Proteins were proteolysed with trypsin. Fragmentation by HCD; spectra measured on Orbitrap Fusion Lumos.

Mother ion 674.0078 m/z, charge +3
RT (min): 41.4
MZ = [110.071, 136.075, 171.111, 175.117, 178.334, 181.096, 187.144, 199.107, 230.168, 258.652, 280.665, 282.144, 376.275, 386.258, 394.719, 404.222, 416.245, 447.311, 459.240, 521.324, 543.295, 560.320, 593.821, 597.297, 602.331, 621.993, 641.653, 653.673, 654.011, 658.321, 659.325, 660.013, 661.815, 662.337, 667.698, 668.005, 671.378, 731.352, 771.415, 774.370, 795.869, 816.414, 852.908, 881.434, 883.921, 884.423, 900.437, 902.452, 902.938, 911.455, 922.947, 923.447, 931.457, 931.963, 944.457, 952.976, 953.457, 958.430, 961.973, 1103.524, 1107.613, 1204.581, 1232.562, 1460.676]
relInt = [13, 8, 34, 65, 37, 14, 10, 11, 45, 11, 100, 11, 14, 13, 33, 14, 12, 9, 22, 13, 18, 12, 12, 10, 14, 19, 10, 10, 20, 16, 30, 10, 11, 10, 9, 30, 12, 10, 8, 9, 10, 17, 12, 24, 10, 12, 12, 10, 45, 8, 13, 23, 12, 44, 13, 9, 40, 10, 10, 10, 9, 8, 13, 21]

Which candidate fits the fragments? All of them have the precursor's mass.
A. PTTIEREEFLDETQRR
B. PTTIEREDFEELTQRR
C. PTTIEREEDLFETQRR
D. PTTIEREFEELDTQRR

PTTIEREFEELDTQRR, labeled D. Ion matches (b and y): 12 for A, 10 for B, 10 for C and 14 for D.

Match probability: 0.99
Peak labels: 175.117 = y1; 560.320 = y4; 280.665 = y4^2; 394.719 = y6^2; 459.240 = y7^2; 597.297 = y9^2; 661.815 = y10^2; 911.455 = y14^2; 961.973 = y15^2; 641.653 = y15^3; 199.107 = b2; 1103.524 = b9; 1232.562 = b10; 1460.676 = b12; 923.447 = b15^2; 543.295 = y4-NH3; 658.321 = y5-NH3; 771.415 = y6-NH3; 900.437 = y7-NH3; 731.352 = y11-NH3^2; 795.869 = y12-NH3^2; 902.452 = y14-H2O^2; 902.938 = y14-NH3^2; 952.976 = y15-H2O^2; 953.457 = y15-NH3^2; 181.096 = b2-H2O; 282.144 = b3-H2O; 171.111 = a2; 1204.581 = a10; 668.005 = parent-H2O^3